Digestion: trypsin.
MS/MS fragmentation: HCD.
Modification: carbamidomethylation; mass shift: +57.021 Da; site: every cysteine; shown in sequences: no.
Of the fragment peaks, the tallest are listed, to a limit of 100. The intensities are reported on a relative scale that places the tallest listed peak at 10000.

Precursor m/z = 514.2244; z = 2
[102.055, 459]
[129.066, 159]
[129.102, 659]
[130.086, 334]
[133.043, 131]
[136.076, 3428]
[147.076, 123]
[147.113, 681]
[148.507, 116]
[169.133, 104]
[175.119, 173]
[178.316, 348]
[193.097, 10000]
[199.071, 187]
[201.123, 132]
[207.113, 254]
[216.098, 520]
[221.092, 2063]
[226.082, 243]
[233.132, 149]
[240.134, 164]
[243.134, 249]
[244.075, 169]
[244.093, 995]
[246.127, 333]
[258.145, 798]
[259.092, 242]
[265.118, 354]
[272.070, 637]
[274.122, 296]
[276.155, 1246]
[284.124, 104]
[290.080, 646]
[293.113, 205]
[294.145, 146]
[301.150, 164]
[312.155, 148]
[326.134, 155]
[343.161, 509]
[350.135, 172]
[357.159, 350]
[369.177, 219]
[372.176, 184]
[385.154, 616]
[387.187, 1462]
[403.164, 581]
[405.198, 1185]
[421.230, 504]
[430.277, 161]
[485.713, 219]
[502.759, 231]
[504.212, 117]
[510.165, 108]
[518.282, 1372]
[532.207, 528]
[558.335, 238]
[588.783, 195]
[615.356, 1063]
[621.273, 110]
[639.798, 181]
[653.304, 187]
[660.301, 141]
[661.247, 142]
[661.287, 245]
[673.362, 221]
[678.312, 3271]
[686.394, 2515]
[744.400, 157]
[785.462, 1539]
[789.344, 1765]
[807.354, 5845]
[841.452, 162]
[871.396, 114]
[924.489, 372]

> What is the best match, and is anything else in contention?
GYECIEEK (prob. 99%)

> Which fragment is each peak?
102.055 is imm. E | 129.102 is y_1-H2O | 130.086 is y_1-NH3 | 133.043 is imm. C(cam) | 136.076 is imm. Y | 147.113 is y_1 | 193.097 is a_2 | 221.092 is b_2 | 243.134 is IE internal | 246.127 is CI-CO internal | 258.145 is y_2-H2O | 259.092 is EE internal | 265.118 is YE-CO internal | 272.070 is EC-H2O internal | 274.122 is CI internal | 276.155 is y_2 | 290.080 is EC internal | 293.113 is YE internal | 350.135 is b_3 | 372.176 is IEE internal | 385.154 is ECI-H2O internal | 387.187 is y_3-H2O | 403.164 is ECI internal | 405.198 is y_3 | 485.713 is y_7^2 | 510.165 is b_4 | 518.282 is y_4 | 532.207 is ECIE internal | 660.301 is y_5-H2O | 661.287 is y_5-NH3 | 678.312 is y_5 | 789.344 is y_6-H2O | 807.354 is y_6
Another precursor seems to contribute: NEVAGQALAR, charge 2, m/z 514.78; its peaks: 175.119 is y_1 | 244.093 is b_2 | 343.161 is b_3 | 430.277 is y_4 | 558.335 is y_5 | 615.356 is y_6 | 686.394 is y_7 | 785.462 is y_8